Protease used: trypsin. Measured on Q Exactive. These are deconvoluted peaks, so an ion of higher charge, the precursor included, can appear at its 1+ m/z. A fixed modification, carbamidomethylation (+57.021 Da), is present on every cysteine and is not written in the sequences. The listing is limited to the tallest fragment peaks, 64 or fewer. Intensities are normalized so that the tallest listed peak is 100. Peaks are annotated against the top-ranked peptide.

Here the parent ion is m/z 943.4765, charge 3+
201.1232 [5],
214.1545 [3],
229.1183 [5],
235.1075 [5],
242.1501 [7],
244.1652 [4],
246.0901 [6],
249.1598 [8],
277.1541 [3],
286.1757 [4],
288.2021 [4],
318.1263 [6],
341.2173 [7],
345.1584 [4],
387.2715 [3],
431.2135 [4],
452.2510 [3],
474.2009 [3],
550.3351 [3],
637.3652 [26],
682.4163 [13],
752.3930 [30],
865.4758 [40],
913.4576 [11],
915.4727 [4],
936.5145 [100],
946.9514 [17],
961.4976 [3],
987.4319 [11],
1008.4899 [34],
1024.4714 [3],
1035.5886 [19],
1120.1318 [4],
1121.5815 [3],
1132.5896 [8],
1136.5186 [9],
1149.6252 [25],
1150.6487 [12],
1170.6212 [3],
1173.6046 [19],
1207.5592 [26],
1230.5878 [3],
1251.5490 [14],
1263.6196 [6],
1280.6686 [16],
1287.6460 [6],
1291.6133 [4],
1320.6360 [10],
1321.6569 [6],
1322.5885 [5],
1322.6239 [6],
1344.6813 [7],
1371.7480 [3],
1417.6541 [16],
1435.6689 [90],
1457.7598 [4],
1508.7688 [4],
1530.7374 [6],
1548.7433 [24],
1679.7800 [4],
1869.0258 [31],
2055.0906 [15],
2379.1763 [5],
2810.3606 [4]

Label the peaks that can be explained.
{"y2 +IR": 288.2021, "y3 +V": 387.2715, "y4 +Y": 550.3351, "y5 +S": 637.3652, "y6 +D": 752.3930, "y7 +L": 865.4758, "y8 +A": 936.5145, "y9 +V": 1035.5886, "y10 +N": 1149.6252, "y11 +M": 1280.6686, "y13 +DL": 1508.7688, "b3 +LAT": 286.1757, "b10": 1136.5186, "b11 +A": 1207.5592, "b12 +I": 1320.6360, "b13 +D": 1435.6689, "b14 +L": 1548.7433, "b15 +M": 1679.7800, "b17^2 +NV": 946.9514, "y10-NH3": 1132.5896, "b13-H2O": 1417.6541, "b14-H2O": 1530.7374, "int. ID-CO": 201.1232, "int. ID": 229.1183, "int. MN": 246.0901, "int. MNV": 345.1584, "int. DLMN": 474.2009}

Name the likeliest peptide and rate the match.
LATYGETRDEAIDLMNVALDSYVIR
Confidence in the match: 99%

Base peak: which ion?
The peak at m/z 936.5145 is the ion y8, which here means the last 8 residues (ALDSYVIR), charge 1+.

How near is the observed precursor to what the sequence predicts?
Theoretical m/z = 943.4760, thus error = +0.5 ppm.

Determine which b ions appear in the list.
b3, b10, b11, b12, b13, b14, b15 and b17.